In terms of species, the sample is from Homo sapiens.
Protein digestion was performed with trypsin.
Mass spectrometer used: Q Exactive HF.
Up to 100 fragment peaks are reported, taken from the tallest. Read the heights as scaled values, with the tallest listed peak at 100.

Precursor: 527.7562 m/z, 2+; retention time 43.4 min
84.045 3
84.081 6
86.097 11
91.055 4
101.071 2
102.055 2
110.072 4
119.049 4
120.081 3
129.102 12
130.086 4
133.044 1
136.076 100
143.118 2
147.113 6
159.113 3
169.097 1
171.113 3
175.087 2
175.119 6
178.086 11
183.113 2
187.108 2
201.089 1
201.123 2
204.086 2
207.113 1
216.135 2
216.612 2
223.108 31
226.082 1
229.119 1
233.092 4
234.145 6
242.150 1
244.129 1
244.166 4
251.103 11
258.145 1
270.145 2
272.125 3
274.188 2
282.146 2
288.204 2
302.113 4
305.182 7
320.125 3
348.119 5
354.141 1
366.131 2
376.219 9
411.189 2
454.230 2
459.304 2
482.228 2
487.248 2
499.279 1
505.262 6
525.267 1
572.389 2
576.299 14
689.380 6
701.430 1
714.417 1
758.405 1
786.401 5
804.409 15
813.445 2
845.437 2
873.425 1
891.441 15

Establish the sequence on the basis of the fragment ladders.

Precursor m/z 527.7562 at 2+ works out to 1053.498 Da neutral mass.

y ions, from the C-terminus, starting at water plus a proton (19.018):
y1 147.113: +128.095 = K
y2 234.145: +87.032 = S
y3 305.182: +71.037 = A
y4 376.219: +71.037 = A
y5 505.262: +129.043 = E
y6 576.299: +71.037 = A
y7 689.380: +113.081 = L/I
y8 804.409: +115.029 = a mass that would fit D
y9 891.441: +87.032 = S
From the end of the y ladder to the whole peptide (MH+): 163.06 = Y

b series, N-terminal residue first, counted from a proton (1.007):
b2 251.103: +250.096 = a gap consistent with S + Y
b3 366.131: +115.028 = a mass that would fit D

The steps fix YS[115.028 Da]LAEAASK, where a mass stands for residues that they leave open. L is written for L/I.

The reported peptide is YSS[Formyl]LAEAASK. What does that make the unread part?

S[Formyl] accounts for the 115.028 gap (calc. 115.027).
Peptide mass: 1053.498 Da (calculated).

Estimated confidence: 90%
Annotated peaks: {"147.11": "y1", "234.15": "y2", "305.18": "y3", "376.22": "y4", "505.26": "y5", "576.30": "y6", "689.38": "y7", "804.41": "y8", "891.44": "y9", "251.10": "b2", "366.13": "b3", "129.10": "y1-H2O", "130.09": "y1-NH3", "216.14": "y2-H2O", "487.25": "y5-H2O", "244.13": "y5-H2O^2", "786.40": "y8-H2O", "873.43": "y9-H2O", "233.09": "b2-H2O", "348.12": "b3-H2O", "223.11": "a2", "201.09": "internal AE", "201.12": "internal S[Formyl]L-CO", "229.12": "internal S[Formyl]L", "272.13": "internal AEA", "84.05": "immonium E-H2O", "84.08": "immonium K-NH3", "86.10": "immonium L/I", "102.06": "immonium E", "136.08": "immonium Y"}